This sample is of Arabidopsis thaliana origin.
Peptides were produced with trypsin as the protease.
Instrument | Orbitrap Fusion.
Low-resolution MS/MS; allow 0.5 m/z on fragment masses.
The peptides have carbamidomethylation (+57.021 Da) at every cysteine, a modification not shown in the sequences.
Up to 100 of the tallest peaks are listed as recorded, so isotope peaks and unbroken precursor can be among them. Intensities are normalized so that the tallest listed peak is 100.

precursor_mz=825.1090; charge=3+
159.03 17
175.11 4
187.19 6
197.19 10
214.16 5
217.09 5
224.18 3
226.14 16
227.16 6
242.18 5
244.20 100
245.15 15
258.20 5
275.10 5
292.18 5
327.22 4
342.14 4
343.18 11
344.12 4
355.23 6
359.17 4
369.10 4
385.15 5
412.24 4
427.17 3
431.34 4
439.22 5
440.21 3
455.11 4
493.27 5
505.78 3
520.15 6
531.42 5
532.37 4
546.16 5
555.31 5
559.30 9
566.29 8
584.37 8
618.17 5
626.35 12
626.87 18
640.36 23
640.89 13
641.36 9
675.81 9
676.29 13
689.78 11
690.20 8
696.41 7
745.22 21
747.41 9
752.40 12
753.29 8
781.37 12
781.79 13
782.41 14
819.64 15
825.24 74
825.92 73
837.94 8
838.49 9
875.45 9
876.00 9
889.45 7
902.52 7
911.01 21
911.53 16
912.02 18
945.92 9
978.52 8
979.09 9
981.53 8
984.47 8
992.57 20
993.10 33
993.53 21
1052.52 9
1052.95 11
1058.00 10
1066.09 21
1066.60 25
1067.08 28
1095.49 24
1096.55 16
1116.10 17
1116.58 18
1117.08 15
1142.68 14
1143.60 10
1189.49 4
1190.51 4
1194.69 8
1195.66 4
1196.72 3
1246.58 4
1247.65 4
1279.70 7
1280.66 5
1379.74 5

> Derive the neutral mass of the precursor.
Multiplying (m/z − 1.00728) by 3 gives a neutral mass of 2472.305 Da.

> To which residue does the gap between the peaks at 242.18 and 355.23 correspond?
The interval measures 113.05 and matches leucine or isoleucine (L/I), residue mass 113.08.

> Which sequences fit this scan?
KIIGFHGFAGNHVNSIGAYFVPK
Conf.: 0.99

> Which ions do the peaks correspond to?
a2 214.16
b2-18 224.18
y2-18 226.14
b2 242.18
y2 244.20
y3 343.18
b3 355.23
b4 412.24
b5 559.30
b12^2 640.36
b13^2 689.78
b6 696.41
y7 781.37
b17^2 875.45
y17^2 889.45
b18^2 911.01
y9 981.53
b19^2 992.57
b20^2 1066.09
y10 1095.49
y10 13C 1096.55
y21^2 1116.58
b11 1142.68
b11 13C 1143.60
y11 1194.69
y11 13C 1195.66
b12 1279.70
b12 13C 1280.66